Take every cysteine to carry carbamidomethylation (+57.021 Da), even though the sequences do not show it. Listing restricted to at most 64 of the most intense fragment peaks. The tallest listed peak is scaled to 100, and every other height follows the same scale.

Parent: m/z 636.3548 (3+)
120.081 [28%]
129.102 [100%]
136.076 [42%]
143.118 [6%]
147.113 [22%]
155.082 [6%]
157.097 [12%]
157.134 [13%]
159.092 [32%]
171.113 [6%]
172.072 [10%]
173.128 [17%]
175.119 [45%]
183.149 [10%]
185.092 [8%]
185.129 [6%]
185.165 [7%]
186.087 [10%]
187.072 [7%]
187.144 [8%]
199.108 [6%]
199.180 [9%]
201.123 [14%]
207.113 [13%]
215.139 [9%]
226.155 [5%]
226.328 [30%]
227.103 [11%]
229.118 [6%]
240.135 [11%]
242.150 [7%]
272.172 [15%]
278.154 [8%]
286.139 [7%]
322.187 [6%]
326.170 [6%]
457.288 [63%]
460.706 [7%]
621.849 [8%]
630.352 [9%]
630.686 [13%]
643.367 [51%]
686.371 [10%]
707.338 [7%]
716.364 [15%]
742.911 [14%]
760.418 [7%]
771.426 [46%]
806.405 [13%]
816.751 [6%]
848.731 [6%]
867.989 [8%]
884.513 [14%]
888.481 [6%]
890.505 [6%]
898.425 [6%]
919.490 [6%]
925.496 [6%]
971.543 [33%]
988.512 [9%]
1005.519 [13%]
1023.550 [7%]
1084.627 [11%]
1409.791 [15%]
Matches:
#1 QGPSKPEVLSIQWPGKR	0.99
Modifications: none
Chemical formula: C86H139N25O24
Monoisotopic mass: 1906.0425 Da
Share of listed intensity explained: 49%
Bonds covered: 9 of 16
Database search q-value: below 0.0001
Protein match: N-terminal EF-hand calcium-binding protein 1 (Necab1, Q9ESB5)
Fragment annotation:
120.081 [28%] = ?
129.102 [100%] = ?
136.076 [42%] = ?
143.118 [6%] = ?
147.113 [22%] = ?
155.082 [6%] = int GP
157.097 [12%] = int PS-CO
157.134 [13%] = ?
159.092 [32%] = imm(W)
171.113 [6%] = ?
172.072 [10%] = ?
173.128 [17%] = int LS-CO
175.119 [45%] = y1
183.149 [10%] = ?
185.092 [8%] = int PS
185.129 [6%] = ?
185.165 [7%] = ?
186.087 [10%] = b2
187.072 [7%] = ?
187.144 [8%] = ?
199.108 [6%] = int PE-CO
199.180 [9%] = ?
201.123 [14%] = int LS
207.113 [13%] = ?
215.139 [9%] = ?
226.155 [5%] = int KP
226.328 [30%] = ?
227.103 [11%] = int PE
229.118 [6%] = int EV
240.135 [11%] = ?
242.150 [7%] = int IQ
272.172 [15%] = ?
278.154 [8%] = ?
286.139 [7%] = ?
322.187 [6%] = y5 2+
326.170 [6%] = int PEV
457.288 [63%] = y4
460.706 [7%] = ?
621.849 [8%] = ?
630.352 [9%] = parent-H2O 3+
630.686 [13%] = parent-H2O 3+ isotope
643.367 [51%] = y5
686.371 [10%] = ?
707.338 [7%] = b7-NH3
716.364 [15%] = ?
742.911 [14%] = ?
760.418 [7%] = ?
771.426 [46%] = y6
806.405 [13%] = b8-NH3
816.751 [6%] = ?
848.731 [6%] = ?
867.989 [8%] = ?
884.513 [14%] = y7
888.481 [6%] = ?
890.505 [6%] = ?
898.425 [6%] = ?
919.490 [6%] = b9-NH3
925.496 [6%] = ?
971.543 [33%] = y8
988.512 [9%] = ?
1005.519 [13%] = ?
1023.550 [7%] = b10
1084.627 [11%] = y9
1409.791 [15%] = y12

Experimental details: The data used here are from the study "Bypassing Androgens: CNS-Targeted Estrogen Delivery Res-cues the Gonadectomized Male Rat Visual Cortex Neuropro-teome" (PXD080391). The biological source of the sample is Rattus norvegicus. Sample conditions: strain: Brown Norway; material: visual cortex; treatment: orchiectomy. The proteins were cleaved with trypsin. Instrument of acquisition: Orbitrap Exploris 480.